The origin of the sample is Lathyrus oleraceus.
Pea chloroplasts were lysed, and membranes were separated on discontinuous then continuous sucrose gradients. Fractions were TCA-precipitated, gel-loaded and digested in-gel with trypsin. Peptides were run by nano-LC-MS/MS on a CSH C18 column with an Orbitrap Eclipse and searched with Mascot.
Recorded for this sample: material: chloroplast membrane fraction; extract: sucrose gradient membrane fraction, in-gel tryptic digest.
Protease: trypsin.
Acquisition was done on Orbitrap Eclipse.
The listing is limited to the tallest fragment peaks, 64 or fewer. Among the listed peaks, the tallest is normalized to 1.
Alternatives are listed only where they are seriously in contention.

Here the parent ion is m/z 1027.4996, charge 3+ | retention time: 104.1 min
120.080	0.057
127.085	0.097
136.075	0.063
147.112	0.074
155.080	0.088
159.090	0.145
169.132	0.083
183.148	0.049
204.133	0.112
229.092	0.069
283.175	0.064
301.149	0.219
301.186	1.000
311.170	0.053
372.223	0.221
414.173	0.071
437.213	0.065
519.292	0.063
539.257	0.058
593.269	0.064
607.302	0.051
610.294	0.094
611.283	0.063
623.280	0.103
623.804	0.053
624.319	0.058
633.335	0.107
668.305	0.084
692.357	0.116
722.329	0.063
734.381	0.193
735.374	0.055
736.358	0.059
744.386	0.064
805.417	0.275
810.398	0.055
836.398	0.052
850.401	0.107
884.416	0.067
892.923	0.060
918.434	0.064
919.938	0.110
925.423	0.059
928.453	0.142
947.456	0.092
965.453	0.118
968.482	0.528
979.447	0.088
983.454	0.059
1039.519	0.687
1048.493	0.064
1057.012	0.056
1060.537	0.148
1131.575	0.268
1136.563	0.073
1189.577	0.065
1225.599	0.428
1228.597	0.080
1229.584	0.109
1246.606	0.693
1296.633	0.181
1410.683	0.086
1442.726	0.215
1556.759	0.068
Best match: GPIENLADHLADPVNNNAWAYATNFAPGK
Posterior probability: 99%
PTMs: none | Molecular formula: C138H202N38O43 | Calculated monoisotopic mass: 3079.4788 Da | Precursor mass error: -0.6 ppm | Explained intensity: 80% | Cleavages seen: 21 of 28 | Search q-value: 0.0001 | Precursor neutral mass: 3079.477 Da | Order not shown by the fragments: G1-P2, I3-D8, P13-V14
Assigned peaks:
  120.080 F immonium
  127.085 a2
  136.075 Y immonium
  147.112 y1
  155.080 b2
  159.090 W immonium
  204.133 y2
  229.092 int NN
  283.175 y3-H2O
  301.186 y3
  311.170 int PVN
  372.223 y4
  414.173 int NNNA
  437.213 int LADH
  519.292 y5
  539.257 int PVNNN
  607.302 b6-NH3
  610.294 int PVNNNA
  623.804 b12²⁺
  633.335 y6
  734.381 y7
  805.417 y8
  810.398 b8
  884.416 b17-NH3²⁺
  892.923 b17²⁺
  919.938 b18-NH3²⁺
  928.453 b18²⁺
  947.456 b9
  968.482 y9
  1039.519 y10
  1048.493 b20-NH3²⁺
  1057.012 b20²⁺
  1060.537 b10
  1131.575 b11
  1225.599 y11
  1228.597 b12-H2O
  1229.584 b12-NH3
  1246.606 b12
  1296.633 y12
  1410.683 y13
  1442.726 b14
  1556.759 b15